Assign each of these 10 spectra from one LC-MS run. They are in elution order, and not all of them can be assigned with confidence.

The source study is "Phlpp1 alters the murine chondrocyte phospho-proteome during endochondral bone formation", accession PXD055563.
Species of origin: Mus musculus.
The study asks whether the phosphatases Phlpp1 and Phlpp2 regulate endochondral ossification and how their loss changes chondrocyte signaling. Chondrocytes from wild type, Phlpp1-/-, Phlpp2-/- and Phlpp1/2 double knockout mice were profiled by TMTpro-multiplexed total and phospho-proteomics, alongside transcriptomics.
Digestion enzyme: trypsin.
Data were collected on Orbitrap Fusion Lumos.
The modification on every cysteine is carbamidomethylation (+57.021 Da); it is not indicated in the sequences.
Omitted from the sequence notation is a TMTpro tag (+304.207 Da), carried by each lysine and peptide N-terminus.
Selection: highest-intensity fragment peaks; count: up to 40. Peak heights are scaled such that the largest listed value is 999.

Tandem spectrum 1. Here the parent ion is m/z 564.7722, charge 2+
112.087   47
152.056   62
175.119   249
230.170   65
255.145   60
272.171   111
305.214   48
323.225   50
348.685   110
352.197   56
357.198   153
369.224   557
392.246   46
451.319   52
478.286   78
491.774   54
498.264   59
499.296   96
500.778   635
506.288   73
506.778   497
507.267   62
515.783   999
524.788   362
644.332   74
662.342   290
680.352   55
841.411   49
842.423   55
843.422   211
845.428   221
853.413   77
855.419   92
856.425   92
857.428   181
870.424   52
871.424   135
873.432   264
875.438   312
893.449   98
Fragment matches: y1 (175.119), y2 (272.171), y3 (369.224), b1 (392.246), b2 (506.288), y2-NH3 (255.145), y3-NH3 (352.197), b4-H3PO4 (662.342), prec-H3PO4^2 (515.783), imm. R-NH3 (112.087), whole tag (305.214)
Suggested sequence: SNSS[Phospho]PPR
Conf.: high
Alternative assignments: SNS[Phospho]SPPR, very low
Precursor error: +0.1 ppm
Cleavages seen: 5 of 6
From protein: E3 ubiquitin-protein ligase RBBP6 (Rbbp6, P97868)
Precursor neutral mass: 1127.530 Da

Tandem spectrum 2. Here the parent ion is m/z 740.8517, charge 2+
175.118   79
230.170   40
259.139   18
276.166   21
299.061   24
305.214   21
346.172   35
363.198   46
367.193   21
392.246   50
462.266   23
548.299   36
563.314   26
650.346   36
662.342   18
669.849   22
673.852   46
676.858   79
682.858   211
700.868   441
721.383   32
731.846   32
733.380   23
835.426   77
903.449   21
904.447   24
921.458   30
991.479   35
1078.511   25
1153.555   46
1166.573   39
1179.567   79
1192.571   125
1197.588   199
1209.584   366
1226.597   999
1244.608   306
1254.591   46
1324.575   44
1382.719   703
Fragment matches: y1 (175.118), y2 (276.166), y3 (363.198), y4 (462.266), y5 (563.314), y6 (650.346), y7 (721.383), y8 (835.426), b1 (392.246), y2-NH3 (259.139), y3-NH3 (346.172), y9-H3PO4 (904.447), y10-H3PO4 (991.479), b3-H3PO4 (548.299), b4-H3PO4 (662.342), b5-H3PO4 (733.380), b7-H3PO4 (921.458), prec-H2O^2 (731.846), whole tag (305.214)
Suggested sequence: SSS[Phospho]NASTVSTR
Conf.: moderate
Alternative assignments: SS[Phospho]SNASTVSTR, very low
From protein: Forkhead box protein O4 (Foxo4, Q9WVH3)
Precursor neutral mass: 1479.689 Da

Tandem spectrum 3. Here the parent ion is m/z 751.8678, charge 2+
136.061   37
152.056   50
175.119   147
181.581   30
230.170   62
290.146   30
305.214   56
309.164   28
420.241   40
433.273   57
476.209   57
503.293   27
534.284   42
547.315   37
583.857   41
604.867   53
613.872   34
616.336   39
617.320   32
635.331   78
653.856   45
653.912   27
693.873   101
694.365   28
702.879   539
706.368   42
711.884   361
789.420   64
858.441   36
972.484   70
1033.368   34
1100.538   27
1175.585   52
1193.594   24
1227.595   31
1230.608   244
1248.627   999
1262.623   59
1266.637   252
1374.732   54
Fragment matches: y1 (175.119), y4 (503.293), y7 (789.420), b1 (433.273), b2 (547.315), y8-H3PO4 (858.441), y9-H3PO4 (972.484), b3-H3PO4 (616.336), prec-H3PO4^2 (702.879), whole tag (305.214)
Suggested sequence: QNS[Phospho]TGQSQIR
Conf.: high
Alternative assignments: QNST[Phospho]GQSQIR, very low
Precursor error: -0.0 ppm
Cleavages seen: 5 of 9
From protein: RAS protein activator like 2 (Rasal2, E9PW37)
Precursor neutral mass: 1501.721 Da

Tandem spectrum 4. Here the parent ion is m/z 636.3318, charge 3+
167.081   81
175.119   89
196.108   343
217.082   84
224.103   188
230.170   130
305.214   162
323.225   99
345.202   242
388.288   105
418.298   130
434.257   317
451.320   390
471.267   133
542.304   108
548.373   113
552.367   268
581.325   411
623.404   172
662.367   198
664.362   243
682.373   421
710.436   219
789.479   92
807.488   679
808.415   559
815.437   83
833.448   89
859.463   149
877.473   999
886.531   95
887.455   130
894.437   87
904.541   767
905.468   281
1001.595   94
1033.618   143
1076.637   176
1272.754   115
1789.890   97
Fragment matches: y1 (451.320), y2 (552.367), y3 (623.404), y4 (710.436), y5 (807.488), y6 (904.541), y7 (1001.595), b1 (434.257), b2 (581.325), b3 (682.373), y5-H2O (789.479), y6-H2O (886.531), b3-H2O (664.362), b5-H3PO4 (808.415), b6-H3PO4 (905.468), whole tag (305.214)
Suggested sequence: EFTGS[Phospho]PPPSATK
Conf.: very high
Precursor error: +0.1 ppm
Cleavages seen: 10 of 11
From protein: TBC1 domain family member 5 (Tbc1d5, Q80XQ2)
Precursor neutral mass: 1905.974 Da

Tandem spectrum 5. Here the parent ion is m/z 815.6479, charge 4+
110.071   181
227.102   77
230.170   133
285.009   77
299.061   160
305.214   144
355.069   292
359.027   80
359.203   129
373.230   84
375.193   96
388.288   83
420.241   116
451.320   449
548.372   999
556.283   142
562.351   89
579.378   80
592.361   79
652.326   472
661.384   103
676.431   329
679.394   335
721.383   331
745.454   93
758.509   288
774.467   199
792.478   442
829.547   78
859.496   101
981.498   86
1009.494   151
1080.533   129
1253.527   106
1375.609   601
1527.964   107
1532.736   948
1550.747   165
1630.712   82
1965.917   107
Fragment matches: y1 (451.320), y2 (548.372), y4 (758.509), y5 (829.547), b1 (420.241), b3-H3PO4 (652.326), b6-H3PO4 (1009.494), b7-H3PO4 (1080.533), imm. H (110.071), whole tag (305.214)
Suggested sequence: DYS[Phospho]PPYAPSHQQYSSSHNAPLPK
Conf.: high
Precursor error: -0.2 ppm
Cleavages seen: 5 of 22
From protein: Zinc finger CCCH domain-containing protein 4 (Zc3h4, Q6ZPZ3)
Precursor neutral mass: 3258.562 Da

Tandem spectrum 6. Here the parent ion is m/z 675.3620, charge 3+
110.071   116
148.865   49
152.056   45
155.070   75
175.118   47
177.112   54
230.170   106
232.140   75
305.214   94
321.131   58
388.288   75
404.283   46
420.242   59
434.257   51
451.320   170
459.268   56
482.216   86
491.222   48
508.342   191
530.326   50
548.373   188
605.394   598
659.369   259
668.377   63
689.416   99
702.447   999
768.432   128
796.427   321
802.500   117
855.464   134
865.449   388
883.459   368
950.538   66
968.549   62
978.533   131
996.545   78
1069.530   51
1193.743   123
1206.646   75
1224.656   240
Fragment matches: y1 (451.320), y2 (508.342), y3 (605.394), y4 (702.447), b1 (404.283), b6^2 (491.222), b3-H3PO4 (530.326), b4-H3PO4 (659.369), b5-H3PO4 (796.427), b6-H3PO4 (883.459), b6-H2O^2 (482.216), b7-H3PO4 (996.545), b9-H3PO4 (1224.656), imm. H (110.071), whole tag (305.214)
Suggested sequence: VGS[Phospho]EHSLLDPPGK
Conf.: very high
Precursor error: +0.3 ppm
Cleavages seen: 6 of 12
From protein: Erbin (Erbin, Q80TH2)
Precursor neutral mass: 2023.064 Da

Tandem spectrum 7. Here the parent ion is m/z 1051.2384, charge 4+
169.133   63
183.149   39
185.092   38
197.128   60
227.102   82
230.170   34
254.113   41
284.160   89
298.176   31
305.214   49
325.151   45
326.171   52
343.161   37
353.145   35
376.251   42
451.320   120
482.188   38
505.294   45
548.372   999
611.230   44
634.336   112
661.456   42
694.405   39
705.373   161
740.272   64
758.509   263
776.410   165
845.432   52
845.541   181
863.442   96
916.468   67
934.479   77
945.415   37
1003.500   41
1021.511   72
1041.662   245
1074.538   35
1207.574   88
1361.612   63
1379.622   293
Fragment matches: y1 (451.320), y2 (548.372), y3 (661.456), y4 (758.509), y5 (845.541), y7 (1041.662), b1 (376.251), b2 (505.294), b3 (634.336), b4 (705.373), b5 (776.410), b6 (863.442), b7 (934.479), b8 (1021.511), b10 (1207.574), b12 (1379.622), b6-H2O (845.432), b7-H2O (916.468), b8-H2O (1003.500), b9-H2O (1074.538), b12-H2O (1361.612), internal-PV-CO (169.133), internal-SP (185.092), internal-PV (197.128), internal-EP (227.102), internal-PVS (284.160), internal-SPL (298.176), internal-PEV (326.171), whole tag (305.214)
Suggested sequence: AEEAASASADGDPS[Phospho]GEEEEPEVTSSDTGAPVSPLPK
Conf.: very low
Alternative assignments: AEEAASASADGDPSGEEEEPEVTSS[Phospho]DTGAPVSPLPK, very low; AEEAASASADGDPSGEEEEPEVTS[Phospho]SDTGAPVSPLPK, very low; AEEAASASADGDPSGEEEEPEVT[Phospho]SSDTGAPVSPLPK, very low
Precursor neutral mass: 4200.924 Da

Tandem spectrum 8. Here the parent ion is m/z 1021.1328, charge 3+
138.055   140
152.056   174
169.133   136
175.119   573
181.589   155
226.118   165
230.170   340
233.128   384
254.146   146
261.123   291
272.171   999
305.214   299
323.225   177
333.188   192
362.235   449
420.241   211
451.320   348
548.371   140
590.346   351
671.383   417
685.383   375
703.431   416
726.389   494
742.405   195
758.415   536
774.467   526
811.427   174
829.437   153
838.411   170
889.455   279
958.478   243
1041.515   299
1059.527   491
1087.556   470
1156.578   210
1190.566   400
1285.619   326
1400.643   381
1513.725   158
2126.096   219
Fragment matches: y1 (175.119), y3 (333.188), y6 (671.383), y7 (758.415), y8 (889.455), y10 (1087.556), b1 (362.235), b4 (685.383), b5 (742.405), b6 (829.437), b7 (958.478), b8 (1059.527), b9 (1190.566), y11-H3PO4 (1156.578), y12-H3PO4 (1285.619), y13-H3PO4 (1400.643), y14-H3PO4 (1513.725), b6-H2O (811.427), b8-H2O (1041.515), internal-PQ (226.118), internal-PY-CO (233.128), internal-PY (261.123), whole tag (305.214)
Suggested sequence: GPPEGSETMPYIDES[Phospho]PTMSPQLSAR
Conf.: very high
Precursor error: -0.5 ppm
Cleavages seen: 13 of 24
From protein: Active breakpoint cluster region-related protein (Abr, Q5SSL4)
Precursor neutral mass: 3060.377 Da

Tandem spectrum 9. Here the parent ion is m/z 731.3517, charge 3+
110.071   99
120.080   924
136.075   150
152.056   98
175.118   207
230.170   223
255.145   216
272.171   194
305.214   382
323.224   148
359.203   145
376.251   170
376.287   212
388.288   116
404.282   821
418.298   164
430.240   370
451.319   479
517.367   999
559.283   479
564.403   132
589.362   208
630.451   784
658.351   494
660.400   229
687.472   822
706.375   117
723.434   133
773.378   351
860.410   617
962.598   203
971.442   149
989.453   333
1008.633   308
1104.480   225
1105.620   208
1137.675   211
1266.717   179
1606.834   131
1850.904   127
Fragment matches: y1 (175.118), y2 (272.171), y3 (359.203), y4 (430.240), y5 (559.283), y6 (658.351), y7 (773.378), y8 (860.410), y9 (989.453), y10 (1104.480), b1 (404.282), b2 (517.367), b3 (630.451), b4 (687.472), y2-NH3 (255.145), y9-H2O (971.442), b8-H3PO4 (1105.620), a1 (376.287), imm. F (120.080), whole tag (305.214)
Suggested sequence: VLLGFS[Phospho]SDESDVEASPR
Conf.: low
Alternative assignments: VLLGFSS[Phospho]DESDVEASPR, low
From protein: Inner nuclear membrane protein Man1 (Lemd3, Q9WU40)
Precursor neutral mass: 2191.033 Da

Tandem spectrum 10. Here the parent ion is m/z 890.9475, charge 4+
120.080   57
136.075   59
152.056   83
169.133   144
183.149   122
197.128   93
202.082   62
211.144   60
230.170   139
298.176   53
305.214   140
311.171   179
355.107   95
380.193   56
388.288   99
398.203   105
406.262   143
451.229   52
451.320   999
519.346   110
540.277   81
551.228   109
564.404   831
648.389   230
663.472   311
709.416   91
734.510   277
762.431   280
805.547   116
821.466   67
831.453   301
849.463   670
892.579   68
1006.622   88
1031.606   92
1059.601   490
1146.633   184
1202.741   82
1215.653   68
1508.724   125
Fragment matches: y1 (451.320), y2 (564.404), y3 (663.472), y4 (734.510), y5 (805.547), y6 (892.579), y7 (1006.622), y9 (1202.741), b1 (406.262), b2 (519.346), b3 (648.389), b4 (762.431), b5 (849.463), b7 (1059.601), b8 (1146.633), b11 (1508.724), b5-H2O (831.453), b9-H2O (1215.653), a5 (821.466), a7 (1031.606), internal-PV-CO (169.133), internal-PI-CO (183.149), internal-PV (197.128), internal-NS (202.082), internal-PI (211.144), internal-SPI (298.176), internal-PVN (311.171), internal-PVNS (398.203), internal-PVNSAA (540.277), whole tag (305.214)
Suggested sequence: TLENSPISSCDTS[Phospho]DAEGPLPVNSAAVLK
Conf.: moderate
Alternative assignments: TLENSPISSCDT[Phospho]SDAEGPLPVNSAAVLK, very low; TLENSPISS[Phospho]CDTSDAEGPLPVNSAAVLK, very low
From protein: Actin filament-associated protein 1 (Afap1, Q80YS6)
Precursor neutral mass: 3559.761 Da